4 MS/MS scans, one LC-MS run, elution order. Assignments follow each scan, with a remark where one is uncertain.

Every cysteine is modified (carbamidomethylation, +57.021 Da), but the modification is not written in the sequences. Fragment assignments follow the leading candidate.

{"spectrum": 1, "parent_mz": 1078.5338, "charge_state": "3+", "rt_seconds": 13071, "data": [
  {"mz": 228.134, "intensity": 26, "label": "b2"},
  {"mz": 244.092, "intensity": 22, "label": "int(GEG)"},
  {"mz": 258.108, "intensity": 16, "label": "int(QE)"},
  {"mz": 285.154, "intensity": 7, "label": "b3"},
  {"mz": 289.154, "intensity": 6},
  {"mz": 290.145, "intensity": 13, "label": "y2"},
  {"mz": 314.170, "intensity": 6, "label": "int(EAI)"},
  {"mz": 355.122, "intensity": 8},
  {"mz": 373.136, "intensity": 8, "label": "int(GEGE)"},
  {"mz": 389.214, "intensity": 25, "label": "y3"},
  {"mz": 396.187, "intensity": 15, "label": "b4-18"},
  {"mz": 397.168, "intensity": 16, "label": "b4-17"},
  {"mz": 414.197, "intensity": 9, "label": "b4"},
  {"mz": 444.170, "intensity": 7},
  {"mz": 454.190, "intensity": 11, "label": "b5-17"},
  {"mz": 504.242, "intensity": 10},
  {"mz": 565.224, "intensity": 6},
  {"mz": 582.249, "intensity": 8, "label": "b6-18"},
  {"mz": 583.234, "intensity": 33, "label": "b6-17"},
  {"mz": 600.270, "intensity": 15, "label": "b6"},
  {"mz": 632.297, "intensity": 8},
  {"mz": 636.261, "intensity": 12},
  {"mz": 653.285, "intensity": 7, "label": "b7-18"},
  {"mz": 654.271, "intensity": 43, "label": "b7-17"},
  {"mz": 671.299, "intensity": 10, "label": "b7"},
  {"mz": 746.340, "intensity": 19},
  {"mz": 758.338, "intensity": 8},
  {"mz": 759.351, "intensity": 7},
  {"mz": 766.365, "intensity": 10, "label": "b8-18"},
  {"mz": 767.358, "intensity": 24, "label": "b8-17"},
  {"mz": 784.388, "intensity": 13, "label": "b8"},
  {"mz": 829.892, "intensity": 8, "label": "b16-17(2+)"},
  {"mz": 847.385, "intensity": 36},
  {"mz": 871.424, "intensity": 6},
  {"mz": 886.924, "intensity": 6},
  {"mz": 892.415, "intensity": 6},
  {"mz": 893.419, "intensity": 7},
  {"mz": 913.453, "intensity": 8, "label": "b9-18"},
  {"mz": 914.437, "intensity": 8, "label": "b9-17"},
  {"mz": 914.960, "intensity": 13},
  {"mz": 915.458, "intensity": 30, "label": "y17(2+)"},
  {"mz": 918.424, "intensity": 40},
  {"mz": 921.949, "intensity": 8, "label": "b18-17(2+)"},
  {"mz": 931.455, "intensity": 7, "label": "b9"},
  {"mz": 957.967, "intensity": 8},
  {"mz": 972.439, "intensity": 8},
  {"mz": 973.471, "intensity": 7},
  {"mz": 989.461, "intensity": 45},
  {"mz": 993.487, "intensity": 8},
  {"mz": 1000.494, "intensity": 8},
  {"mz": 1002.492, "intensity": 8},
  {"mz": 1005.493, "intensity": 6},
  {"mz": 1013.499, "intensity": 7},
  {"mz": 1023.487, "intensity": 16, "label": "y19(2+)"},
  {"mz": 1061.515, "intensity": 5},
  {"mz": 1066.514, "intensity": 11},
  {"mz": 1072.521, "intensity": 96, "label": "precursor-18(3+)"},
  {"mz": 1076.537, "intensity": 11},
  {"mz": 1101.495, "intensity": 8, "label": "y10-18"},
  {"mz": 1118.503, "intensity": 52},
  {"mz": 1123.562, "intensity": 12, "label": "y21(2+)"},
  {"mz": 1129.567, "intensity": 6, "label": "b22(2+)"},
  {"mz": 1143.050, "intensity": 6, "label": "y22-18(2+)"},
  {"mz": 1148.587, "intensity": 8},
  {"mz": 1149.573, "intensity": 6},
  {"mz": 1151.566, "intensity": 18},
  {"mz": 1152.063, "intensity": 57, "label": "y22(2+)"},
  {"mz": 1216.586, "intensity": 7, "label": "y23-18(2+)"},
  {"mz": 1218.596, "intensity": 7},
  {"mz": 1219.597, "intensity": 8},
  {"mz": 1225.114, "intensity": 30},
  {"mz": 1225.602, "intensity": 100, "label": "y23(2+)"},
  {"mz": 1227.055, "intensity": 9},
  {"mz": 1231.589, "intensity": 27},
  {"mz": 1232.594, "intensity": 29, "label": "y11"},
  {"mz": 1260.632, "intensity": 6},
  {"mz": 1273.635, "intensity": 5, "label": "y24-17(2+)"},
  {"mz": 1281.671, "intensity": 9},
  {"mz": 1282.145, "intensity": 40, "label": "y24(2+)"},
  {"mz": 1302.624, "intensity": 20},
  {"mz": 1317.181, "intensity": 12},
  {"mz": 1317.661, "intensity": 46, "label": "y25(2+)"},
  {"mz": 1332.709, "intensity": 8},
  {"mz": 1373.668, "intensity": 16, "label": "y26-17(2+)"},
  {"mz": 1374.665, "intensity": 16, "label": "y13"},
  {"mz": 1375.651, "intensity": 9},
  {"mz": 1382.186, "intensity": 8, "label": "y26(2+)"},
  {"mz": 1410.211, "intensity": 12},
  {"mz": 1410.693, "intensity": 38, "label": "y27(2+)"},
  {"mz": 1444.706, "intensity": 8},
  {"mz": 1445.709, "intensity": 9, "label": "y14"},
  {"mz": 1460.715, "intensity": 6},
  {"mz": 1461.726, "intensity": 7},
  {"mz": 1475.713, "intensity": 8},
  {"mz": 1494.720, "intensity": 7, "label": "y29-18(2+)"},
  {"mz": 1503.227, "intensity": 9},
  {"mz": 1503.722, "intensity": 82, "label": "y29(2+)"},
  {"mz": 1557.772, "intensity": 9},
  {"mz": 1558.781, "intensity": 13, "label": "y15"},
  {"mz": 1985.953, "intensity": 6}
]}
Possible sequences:
  QVGEGEAIFGTVTDRDLAAAIE(+14.02)AATSQEVDR - 65%
  QVGEGEAIFGTVTDRDLAAAIEAATSQE(+14.02)VDR - 20%
  something unlisted - 15%
Positional isomers that this scan does not fully resolve.

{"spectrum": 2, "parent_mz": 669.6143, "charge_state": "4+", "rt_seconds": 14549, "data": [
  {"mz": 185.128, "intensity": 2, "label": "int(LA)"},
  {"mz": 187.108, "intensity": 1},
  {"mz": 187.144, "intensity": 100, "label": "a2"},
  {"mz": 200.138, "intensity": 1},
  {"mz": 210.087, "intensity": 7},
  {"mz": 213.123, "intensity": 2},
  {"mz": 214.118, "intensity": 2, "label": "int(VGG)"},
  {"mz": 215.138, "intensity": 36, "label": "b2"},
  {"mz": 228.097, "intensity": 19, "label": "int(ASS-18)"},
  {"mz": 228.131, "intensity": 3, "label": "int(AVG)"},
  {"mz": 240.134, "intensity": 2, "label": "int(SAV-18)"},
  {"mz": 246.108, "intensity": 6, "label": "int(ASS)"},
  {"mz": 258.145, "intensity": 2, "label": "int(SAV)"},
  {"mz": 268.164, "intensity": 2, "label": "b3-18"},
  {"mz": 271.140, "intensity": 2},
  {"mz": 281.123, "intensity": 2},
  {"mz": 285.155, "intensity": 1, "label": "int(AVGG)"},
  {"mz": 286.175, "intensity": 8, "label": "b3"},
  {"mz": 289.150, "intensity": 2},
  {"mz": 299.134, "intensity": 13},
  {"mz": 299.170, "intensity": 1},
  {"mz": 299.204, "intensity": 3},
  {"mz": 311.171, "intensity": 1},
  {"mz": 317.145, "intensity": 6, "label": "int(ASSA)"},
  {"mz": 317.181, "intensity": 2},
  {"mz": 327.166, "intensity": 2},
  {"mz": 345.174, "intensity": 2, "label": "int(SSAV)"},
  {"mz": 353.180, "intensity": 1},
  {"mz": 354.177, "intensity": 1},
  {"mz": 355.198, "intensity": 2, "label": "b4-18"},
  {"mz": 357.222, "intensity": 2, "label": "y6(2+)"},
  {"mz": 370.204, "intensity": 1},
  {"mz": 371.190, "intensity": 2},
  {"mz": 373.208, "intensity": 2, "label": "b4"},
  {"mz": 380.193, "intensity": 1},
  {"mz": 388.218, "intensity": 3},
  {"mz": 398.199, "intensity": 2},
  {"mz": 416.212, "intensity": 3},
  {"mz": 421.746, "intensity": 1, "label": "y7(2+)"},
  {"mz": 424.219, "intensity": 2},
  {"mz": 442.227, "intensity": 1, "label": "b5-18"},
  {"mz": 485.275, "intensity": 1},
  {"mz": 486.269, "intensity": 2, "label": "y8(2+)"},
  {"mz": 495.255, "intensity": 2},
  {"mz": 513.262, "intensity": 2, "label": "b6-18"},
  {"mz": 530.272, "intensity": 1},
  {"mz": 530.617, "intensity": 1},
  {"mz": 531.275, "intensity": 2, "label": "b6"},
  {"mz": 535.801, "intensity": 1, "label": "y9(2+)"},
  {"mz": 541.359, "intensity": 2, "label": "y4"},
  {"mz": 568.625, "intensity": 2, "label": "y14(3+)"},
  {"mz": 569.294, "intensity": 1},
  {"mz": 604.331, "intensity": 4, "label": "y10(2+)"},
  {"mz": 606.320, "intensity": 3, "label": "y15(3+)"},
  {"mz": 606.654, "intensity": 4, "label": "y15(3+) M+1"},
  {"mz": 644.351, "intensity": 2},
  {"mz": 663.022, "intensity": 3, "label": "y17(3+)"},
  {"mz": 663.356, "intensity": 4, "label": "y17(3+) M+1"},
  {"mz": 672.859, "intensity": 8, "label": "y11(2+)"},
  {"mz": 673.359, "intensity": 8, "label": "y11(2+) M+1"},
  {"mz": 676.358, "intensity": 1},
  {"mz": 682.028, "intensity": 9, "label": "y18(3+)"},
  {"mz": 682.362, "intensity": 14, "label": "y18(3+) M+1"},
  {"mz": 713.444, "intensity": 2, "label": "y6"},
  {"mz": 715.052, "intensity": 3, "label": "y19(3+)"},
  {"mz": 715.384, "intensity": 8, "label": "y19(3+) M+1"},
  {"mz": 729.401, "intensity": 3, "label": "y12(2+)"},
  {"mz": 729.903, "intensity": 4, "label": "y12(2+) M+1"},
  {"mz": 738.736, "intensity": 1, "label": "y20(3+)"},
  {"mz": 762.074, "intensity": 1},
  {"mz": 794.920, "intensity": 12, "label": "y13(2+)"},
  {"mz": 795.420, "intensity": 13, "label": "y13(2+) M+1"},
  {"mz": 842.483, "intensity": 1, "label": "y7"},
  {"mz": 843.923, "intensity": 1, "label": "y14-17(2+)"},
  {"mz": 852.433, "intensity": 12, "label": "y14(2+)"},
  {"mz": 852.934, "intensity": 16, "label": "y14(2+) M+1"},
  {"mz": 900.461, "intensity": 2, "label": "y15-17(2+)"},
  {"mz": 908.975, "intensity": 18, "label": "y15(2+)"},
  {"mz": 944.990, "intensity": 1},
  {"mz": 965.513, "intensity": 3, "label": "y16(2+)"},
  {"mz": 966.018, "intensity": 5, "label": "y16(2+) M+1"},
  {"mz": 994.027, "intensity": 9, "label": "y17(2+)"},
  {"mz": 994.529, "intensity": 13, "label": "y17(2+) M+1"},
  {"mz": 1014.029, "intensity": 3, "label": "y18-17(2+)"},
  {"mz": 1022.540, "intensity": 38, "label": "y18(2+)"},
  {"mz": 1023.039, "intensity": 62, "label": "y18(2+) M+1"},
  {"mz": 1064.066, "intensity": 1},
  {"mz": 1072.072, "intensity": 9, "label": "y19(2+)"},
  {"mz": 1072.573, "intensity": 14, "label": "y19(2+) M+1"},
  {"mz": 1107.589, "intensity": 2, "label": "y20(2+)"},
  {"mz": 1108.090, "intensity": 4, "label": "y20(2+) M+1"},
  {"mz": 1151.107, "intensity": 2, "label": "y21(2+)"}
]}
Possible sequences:
  TLASSAVGGILDMIHHVEQ(+0.98)TAPLRR picked at isotope +2 - 85%
  something unlisted - 15%
Modifications: deamidation on Q19; Backbone bonds with an ion: 19 of 24

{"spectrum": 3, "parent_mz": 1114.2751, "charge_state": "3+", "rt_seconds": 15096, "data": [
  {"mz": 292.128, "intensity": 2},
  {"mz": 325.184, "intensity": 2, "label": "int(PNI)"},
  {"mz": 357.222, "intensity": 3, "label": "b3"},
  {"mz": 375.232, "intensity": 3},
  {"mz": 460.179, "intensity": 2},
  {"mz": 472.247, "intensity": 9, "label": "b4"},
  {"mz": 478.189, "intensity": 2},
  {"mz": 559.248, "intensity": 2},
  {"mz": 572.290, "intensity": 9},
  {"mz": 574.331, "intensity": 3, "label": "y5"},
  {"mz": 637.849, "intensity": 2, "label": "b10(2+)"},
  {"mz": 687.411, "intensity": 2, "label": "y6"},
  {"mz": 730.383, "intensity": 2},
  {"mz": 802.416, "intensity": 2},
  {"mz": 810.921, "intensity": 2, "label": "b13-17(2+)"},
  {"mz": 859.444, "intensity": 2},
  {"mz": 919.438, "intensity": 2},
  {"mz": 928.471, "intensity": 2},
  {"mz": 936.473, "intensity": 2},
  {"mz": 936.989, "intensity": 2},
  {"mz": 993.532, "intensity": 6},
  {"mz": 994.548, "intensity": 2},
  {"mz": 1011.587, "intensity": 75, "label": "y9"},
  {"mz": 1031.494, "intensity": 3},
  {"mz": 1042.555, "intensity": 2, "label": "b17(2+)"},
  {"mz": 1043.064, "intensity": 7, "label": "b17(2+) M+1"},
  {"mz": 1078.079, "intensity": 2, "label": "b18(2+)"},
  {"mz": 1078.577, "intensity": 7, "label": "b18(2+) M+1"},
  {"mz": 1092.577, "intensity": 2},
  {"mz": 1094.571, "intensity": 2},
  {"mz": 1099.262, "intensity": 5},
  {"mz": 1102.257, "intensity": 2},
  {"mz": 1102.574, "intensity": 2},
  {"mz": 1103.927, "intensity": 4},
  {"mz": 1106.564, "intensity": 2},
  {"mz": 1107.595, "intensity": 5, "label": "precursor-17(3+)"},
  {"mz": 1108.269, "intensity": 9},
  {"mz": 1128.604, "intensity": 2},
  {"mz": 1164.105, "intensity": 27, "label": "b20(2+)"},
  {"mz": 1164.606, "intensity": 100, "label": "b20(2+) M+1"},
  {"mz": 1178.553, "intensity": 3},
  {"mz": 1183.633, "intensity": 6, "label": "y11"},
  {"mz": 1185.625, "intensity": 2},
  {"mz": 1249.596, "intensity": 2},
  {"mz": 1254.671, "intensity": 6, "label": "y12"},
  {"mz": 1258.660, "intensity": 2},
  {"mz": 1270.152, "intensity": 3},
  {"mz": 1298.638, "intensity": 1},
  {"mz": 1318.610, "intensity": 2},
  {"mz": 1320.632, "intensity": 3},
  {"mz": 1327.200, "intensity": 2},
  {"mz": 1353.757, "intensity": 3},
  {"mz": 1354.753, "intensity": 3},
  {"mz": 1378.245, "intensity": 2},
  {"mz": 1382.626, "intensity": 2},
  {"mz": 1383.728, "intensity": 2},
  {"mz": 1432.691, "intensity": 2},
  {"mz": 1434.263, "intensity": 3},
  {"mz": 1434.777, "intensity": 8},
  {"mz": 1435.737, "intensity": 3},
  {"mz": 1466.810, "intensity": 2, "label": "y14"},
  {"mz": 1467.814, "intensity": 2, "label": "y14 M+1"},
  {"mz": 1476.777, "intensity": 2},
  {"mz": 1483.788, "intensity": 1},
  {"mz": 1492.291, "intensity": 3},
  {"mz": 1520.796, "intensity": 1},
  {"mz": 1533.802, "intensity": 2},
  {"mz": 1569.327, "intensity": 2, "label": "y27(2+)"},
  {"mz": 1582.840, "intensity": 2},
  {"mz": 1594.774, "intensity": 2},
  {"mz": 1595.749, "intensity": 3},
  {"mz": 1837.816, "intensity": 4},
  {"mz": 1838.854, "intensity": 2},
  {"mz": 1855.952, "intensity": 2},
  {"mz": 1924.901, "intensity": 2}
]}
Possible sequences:
  SLRDLSWFLRYVTYALVAGDPNIISVNVR picked at isotope +3 - 90%
Modifications: none; Backbone bonds with an ion: 10 of 28

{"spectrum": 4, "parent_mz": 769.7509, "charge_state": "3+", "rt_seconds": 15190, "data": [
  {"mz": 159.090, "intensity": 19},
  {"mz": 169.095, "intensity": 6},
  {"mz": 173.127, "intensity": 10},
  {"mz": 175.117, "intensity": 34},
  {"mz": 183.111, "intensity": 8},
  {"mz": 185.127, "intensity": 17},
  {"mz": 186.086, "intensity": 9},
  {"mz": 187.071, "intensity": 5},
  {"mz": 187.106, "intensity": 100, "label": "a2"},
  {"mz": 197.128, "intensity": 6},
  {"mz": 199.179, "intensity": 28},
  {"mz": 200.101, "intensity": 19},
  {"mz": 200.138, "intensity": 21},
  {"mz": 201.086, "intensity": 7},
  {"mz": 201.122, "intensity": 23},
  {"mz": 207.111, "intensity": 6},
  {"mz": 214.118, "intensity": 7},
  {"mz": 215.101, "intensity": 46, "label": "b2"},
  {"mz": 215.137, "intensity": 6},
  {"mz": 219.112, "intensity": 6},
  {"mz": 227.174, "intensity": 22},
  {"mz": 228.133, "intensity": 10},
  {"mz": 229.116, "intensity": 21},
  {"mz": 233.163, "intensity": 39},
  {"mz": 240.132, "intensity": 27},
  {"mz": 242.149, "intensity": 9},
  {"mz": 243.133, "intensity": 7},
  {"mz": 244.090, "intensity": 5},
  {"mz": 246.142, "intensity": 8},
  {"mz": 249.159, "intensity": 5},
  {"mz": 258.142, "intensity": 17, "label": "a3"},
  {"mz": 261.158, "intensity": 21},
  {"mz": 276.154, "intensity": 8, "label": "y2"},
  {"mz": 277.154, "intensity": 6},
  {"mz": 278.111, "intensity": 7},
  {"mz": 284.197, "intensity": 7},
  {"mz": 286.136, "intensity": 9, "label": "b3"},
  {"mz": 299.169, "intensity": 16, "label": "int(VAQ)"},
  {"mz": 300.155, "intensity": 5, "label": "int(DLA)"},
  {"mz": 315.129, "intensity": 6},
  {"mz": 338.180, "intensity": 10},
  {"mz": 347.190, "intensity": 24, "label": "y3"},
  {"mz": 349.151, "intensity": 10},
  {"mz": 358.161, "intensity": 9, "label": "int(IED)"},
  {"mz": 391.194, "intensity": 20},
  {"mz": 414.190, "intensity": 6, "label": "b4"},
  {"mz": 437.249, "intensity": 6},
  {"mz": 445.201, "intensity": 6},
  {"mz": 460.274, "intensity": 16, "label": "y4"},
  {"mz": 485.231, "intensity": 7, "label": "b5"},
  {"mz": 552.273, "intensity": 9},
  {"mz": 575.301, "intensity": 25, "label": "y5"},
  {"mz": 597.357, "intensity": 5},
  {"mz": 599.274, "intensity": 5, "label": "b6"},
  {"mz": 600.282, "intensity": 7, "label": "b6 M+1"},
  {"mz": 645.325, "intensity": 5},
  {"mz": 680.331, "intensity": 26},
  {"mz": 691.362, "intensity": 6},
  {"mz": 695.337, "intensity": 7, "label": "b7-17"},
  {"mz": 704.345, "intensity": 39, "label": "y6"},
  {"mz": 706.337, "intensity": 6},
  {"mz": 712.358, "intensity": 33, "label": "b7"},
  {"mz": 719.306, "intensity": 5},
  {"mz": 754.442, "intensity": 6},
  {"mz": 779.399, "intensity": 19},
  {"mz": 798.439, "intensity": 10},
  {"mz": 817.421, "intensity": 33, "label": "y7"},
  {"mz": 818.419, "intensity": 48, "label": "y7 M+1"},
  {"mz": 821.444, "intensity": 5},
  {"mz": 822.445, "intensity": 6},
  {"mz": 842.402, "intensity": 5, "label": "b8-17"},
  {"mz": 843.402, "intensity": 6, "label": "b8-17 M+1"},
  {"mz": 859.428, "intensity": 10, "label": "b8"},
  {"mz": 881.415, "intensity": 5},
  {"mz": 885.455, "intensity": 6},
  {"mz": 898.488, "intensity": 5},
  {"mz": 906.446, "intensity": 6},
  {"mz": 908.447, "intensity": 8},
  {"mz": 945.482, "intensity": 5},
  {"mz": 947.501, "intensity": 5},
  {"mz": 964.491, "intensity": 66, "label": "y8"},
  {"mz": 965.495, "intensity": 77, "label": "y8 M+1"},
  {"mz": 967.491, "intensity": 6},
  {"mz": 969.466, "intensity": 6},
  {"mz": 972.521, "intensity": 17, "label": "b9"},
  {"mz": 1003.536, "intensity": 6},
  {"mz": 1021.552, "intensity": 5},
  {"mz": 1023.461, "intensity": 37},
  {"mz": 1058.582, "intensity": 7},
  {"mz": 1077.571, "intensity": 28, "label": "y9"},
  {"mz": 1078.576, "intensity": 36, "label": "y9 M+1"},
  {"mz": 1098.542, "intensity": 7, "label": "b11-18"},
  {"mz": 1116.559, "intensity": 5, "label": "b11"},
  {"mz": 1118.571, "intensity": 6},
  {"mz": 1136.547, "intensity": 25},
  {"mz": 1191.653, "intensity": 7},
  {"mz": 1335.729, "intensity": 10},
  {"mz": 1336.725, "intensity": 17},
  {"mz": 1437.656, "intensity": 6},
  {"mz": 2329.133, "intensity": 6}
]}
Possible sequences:
  DVAQANIFIGSLIFIEDLAEK picked at isotope +1 - 99%
Modifications: none; Backbone bonds with an ion: 17 of 20

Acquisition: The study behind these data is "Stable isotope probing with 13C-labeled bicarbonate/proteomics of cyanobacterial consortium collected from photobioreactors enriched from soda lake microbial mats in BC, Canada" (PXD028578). Cell pellets lysed in SDT buffer with bead beating and heating; FASP tryptic digestion; nanoLC on 50 cm PepMap C18 column, 260 min gradient, Q Exactive Plus Orbitrap; 13C/12C of peptides by Calis-p. Protease: trypsin. Precursor fragmentation: HCD.